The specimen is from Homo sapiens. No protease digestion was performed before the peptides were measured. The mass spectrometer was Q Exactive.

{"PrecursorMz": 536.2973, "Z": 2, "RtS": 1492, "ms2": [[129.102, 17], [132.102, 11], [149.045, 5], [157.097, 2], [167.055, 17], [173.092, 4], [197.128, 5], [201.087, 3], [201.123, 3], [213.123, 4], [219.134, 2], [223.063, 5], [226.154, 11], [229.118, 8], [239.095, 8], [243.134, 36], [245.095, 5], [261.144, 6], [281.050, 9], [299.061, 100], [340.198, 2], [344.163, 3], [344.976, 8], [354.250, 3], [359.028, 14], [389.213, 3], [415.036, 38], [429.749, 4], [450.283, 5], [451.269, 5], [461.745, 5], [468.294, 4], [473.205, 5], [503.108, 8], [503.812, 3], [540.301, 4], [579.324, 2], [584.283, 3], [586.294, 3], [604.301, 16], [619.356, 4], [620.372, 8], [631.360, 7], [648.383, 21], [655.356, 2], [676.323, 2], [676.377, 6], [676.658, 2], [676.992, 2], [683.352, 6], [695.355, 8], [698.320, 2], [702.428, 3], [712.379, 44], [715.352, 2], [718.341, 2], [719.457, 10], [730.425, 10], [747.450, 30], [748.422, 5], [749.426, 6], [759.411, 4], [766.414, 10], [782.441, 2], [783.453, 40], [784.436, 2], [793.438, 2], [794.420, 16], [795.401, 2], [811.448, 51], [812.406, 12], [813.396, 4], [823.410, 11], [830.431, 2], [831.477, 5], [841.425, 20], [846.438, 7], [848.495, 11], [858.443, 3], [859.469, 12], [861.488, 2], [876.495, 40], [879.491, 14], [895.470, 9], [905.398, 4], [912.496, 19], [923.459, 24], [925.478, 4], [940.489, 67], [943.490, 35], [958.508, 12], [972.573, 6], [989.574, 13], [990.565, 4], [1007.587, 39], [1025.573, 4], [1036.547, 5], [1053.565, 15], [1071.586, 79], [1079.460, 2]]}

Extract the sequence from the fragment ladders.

Precursor m/z = 536.2973, charge = 2+, neutral mass = 1070.580 Da.

y ions in order from the C-terminus, measured from water plus a proton (19.018):
y1 132.102: +113.084 = L/I
y2 261.144: +129.042 = E
y? 604.301: +343.157 = an unassigned stretch
y? 718.341: +114.040 = N
y? 846.438: +128.097 = K
y? 943.490: +97.052 = P
Remainder from the last y ion to MH+: 128.10 = K

b series, N-terminal residue first, counted from a proton (1.007):
b2 226.154: +225.147 = a gap that fits K + P (order open)
b3 354.250: +128.096 = K
b4 468.294: +114.044 = N
b6 712.379: +244.085 = a gap that fits D + E, or M(+15.99) + P (order open)
b7 811.448: +99.069 = V
b8 940.489: +129.041 = E
Taking water and the last b ion from MH+ leaves 113.09 = L/I

That gives KPKN{244.085}VEL; these steps do not settle the rest. L is written for L/I.

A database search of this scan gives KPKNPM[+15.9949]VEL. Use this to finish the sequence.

- PM[+15.9949]: calculated 244.088, observed 244.085
Calculated mass 1070.579 Da; observed 1070.580 Da.

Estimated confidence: 0.99
Annotation: 132.102 y1, 226.154 b2, 243.134 y2-H2O, 261.144 y2, 340.198 internal-PKN, 344.163 internal-PM[+15.9949]V, 354.250 b3, 450.283 b4-H2O, 451.269 b4-NH3, 461.745 b8-H2O++, 468.294 b4, 473.205 internal-PM[+15.9949]VE, 540.301 y5-CH4SO, 584.283 internal-PKNPM[+15.9949], 586.294 y5-H2O, 604.301 y5, 648.383 b6-CH4SO, 683.352 internal-PKNPM[+15.9949]V, 695.355 b6-NH3, 712.379 b6, 718.341 y6, 747.450 b7-CH4SO, 782.441 y7-CH4SO, 783.453 a7, 793.438 b7-H2O, 794.420 b7-NH3, 811.448 b7, 846.438 y7, 876.495 b8-CH4SO, 879.491 y8-CH4SO, 912.496 a8, 923.459 b8-NH3, 925.478 y8-H2O, 940.489 b8, 943.490 y8, 1071.586 parent